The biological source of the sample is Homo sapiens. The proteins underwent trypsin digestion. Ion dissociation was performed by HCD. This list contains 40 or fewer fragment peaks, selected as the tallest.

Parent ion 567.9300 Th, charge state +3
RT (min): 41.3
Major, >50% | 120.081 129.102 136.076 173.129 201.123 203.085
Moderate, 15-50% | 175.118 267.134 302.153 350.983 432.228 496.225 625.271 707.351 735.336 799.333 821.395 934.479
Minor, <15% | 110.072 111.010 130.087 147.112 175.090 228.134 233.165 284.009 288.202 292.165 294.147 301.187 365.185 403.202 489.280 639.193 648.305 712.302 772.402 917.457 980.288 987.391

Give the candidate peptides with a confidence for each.
1. YKLFYGMSSEMAM[+15.9949]K 99%

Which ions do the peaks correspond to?
120.08 is immonium F, 129.10 is y1-H2O, 130.09 is y1-NH3, 136.08 is immonium Y, 147.11 is y1, 292.17 is b2, 294.15 is y2, 301.19 is y3-CH4SO, 365.19 is y3, 432.23 is y4-CH4SO, 496.23 is y4, 625.27 is y5, 648.31 is y6-CH4SO, 712.30 is y6, 735.34 is y7-CH4SO, 772.40 is b6, 799.33 is y7, 987.39 is y9

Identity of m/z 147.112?
Ion: y1. m/z: 147.112. Corresponds to the last residue (K), charge 1+.

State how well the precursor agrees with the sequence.
Theoretical m/z = 567.9277, thus error = +4.1 ppm.

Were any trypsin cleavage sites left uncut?
The count is 1, after K2.

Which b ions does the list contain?
b2 and b6.